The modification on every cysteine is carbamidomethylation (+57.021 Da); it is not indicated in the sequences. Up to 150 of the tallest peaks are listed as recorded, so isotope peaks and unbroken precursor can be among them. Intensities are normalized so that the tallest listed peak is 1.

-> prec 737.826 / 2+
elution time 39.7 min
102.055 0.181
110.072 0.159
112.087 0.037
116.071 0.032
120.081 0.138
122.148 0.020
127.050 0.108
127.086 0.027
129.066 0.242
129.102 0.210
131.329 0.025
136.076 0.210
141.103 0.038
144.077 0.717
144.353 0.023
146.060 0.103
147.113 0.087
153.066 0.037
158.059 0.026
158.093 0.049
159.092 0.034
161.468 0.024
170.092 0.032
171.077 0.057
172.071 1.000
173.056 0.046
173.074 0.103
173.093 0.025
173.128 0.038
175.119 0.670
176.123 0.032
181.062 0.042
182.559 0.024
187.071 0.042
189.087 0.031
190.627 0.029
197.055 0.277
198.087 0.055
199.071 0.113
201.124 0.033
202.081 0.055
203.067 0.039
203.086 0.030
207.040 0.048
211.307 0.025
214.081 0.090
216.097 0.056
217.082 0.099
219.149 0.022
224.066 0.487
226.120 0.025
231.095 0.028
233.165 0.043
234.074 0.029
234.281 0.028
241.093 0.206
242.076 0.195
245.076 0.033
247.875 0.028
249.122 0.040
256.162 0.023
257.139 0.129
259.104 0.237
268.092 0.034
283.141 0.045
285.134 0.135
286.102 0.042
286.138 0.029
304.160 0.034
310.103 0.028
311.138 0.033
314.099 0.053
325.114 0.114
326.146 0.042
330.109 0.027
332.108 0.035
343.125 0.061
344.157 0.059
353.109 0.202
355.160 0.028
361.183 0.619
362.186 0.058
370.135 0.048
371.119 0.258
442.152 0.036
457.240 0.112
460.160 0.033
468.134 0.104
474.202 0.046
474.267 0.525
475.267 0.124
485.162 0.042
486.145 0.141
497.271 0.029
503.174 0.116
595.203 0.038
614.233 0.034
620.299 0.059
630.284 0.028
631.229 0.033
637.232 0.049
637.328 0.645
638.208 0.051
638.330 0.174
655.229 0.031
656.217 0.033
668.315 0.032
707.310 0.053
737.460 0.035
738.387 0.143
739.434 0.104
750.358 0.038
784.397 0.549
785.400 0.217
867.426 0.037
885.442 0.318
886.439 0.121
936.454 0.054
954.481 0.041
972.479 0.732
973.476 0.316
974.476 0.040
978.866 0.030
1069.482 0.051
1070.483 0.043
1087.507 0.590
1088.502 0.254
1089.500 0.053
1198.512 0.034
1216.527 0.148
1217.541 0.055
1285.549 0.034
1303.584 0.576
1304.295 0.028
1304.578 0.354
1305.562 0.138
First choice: [Carbamyl]-QSEDSTFYLGER, 99%
Modifications: carbamylation on the N-terminus; Elemental formula: C62H91N17O25; Monoisotopic mass: 1473.6372 Da; Matched intensity: 69%; Cleavages seen: 11 of 11
Peak identities:
| m/z | ion |
|---|---|
| 102.055 | Imm-E |
| 112.087 | Imm-R-NH3 |
| 120.081 | Imm-F |
| 136.076 | Imm-Y |
| 144.077 | a(1) |
| 158.093 | y(1)-NH3 |
| 171.077 | int. ST-H2O |
| 172.071 | b(1) |
| 173.074 | b(1) isotope |
| 175.119 | y(1) |
| 176.123 | y(1) isotope |
| 187.071 | int. GE |
| 189.087 | int. ST |
| 199.071 | int. SE-H2O |
| 203.067 | int. DS |
| 217.082 | int. SE |
| 241.093 | b(2)-H2O |
| 242.076 | b(2)-NH3 |
| 245.076 | int. ED |
| 249.122 | int. TF |
| 259.104 | b(2) |
| 304.160 | y(2) |
| 311.138 | int. FY |
| 314.099 | int. SED-H2O |
| 332.108 | int. SED |
| 344.157 | y(3)-NH3 |
| 361.183 | y(3) |
| 362.186 | y(3) isotope |
| 370.135 | b(3)-H2O |
| 371.119 | b(3)-NH3 |
| 457.240 | y(4)-NH3 |
| 474.267 | y(4) |
| 475.267 | y(4) isotope |
| 485.162 | b(4)-H2O |
| 486.145 | b(4)-NH3 |
| 503.174 | b(4) |
| 620.299 | y(5)-NH3 |
| 637.328 | y(5) |
| 638.330 | y(5) isotope |
| 784.397 | y(6) |
| 785.400 | y(6) isotope |
| 867.426 | y(7)-H2O |
| 885.442 | y(7) |
| 886.439 | y(7) isotope |
| 972.479 | y(8) |
| 973.476 | y(8) isotope |
| 974.476 | y(8) 2nd isotope |
| 1069.482 | y(9)-H2O |
| 1070.483 | y(9)-H2O isotope |
| 1087.507 | y(9) |
| 1088.502 | y(9) isotope |
| 1089.500 | y(9) 2nd isotope |
| 1303.584 | y(11) |
| 1304.578 | y(11) isotope |

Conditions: Taxonomy: Homo sapiens. Sample conditions: material: lung tissue; clinical group: lung squamous cell carcinoma tumor; method: label-free LC-MS/MS, Q Exactive, basic reversed-phase fractionation; fraction: bRPLC fraction 01. Protein cleavage by trypsin. The method of fragmentation was HCD.